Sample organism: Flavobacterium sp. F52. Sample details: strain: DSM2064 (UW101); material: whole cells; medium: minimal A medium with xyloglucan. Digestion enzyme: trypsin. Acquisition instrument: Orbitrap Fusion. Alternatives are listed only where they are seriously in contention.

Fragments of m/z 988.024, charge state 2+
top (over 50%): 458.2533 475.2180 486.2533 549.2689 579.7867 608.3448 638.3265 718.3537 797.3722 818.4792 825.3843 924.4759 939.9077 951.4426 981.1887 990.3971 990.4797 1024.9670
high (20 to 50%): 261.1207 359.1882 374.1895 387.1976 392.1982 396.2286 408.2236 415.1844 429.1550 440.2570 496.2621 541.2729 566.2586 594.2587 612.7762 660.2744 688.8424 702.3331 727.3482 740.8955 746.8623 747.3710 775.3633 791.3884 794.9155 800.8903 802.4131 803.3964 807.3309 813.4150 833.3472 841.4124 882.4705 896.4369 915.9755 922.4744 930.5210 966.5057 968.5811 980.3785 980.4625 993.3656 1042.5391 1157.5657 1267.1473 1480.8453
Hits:
- KSTAGGGEIIENPILSNFK [low, 60%]
Precursor neutral mass: 1974.033 Da
Annotated peaks: b9-H2O^2 (392.1982) | y3 (408.2236) | b7-H2O (541.2729) | y5 (608.3448) | b15^2 (740.8955) | y7 (818.4792) | b12 (1157.5657)